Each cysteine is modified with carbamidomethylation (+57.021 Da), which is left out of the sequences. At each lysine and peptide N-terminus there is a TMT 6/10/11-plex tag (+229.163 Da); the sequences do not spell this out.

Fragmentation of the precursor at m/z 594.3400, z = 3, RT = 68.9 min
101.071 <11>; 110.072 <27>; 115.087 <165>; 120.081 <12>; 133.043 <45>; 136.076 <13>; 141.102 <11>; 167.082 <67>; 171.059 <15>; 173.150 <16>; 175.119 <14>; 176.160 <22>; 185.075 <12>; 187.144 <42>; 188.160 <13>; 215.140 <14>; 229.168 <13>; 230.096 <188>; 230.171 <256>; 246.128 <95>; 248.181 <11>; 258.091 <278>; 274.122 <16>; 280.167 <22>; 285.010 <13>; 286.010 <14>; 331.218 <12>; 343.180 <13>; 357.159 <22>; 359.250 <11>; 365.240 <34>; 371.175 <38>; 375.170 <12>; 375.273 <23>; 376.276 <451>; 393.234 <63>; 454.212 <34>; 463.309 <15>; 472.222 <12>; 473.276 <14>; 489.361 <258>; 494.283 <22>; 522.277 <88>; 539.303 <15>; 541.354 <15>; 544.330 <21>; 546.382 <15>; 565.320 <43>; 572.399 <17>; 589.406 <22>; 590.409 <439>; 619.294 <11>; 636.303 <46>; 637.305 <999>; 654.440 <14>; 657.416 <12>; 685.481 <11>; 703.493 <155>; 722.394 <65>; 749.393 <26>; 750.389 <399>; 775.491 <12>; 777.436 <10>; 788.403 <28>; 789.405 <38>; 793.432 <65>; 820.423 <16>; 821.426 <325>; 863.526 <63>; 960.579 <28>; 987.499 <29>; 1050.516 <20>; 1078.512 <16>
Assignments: immonium C(cam) = 133.043; immonium Y = 136.076; IT-CO internal = 187.144; IT internal = 215.140; PC-CO internal = 230.096; whole tag = 230.171; CI-CO internal = 246.128; PC internal = 258.091; CI internal = 274.122; CIT-H2O internal = 357.159; y(1)-NH3 = 359.250; a(1) = 365.240; PCI internal = 371.175; CIT internal = 375.170; y(1) = 376.276; b(1) = 393.234; PCIT internal = 472.222; y(2) = 489.361; a(2) = 494.283; b(2) = 522.277; y(3)-H2O = 572.399; y(3) = 590.409; b(3)-H2O = 619.294; b(3) = 637.305; y(4)-H2O = 685.481; y(4) = 703.493; a(4) = 722.394; b(4) = 750.389; a(5) = 793.432; b(5) = 821.426; y(5) = 863.526; y(6) = 960.579; a(7) = 1050.516; b(7) = 1078.512
Best candidate: YEDLAPCITLK
Assignment confidence: 99%
Mods: only the fixed ones
Elemental formula: C75[13C]8H135N15[15N]2O23S
Theoretical neutral mass: 1779.9847 Da
Precursor error: +7.6 ppm
Cleavages seen: 10 of 10
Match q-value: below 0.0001
Protein match: Tripeptidyl-peptidase 2 (Tpp2, Q64514)
Location: 781-791
Protein's organism: Mus musculus
Order taken from the database: none

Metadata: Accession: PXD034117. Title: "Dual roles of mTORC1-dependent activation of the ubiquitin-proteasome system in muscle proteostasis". Sample species: Mus musculus. Conditions of this sample: material: skeletal muscle. Proteins were digested with trypsin. Instrument used: Q Exactive HF.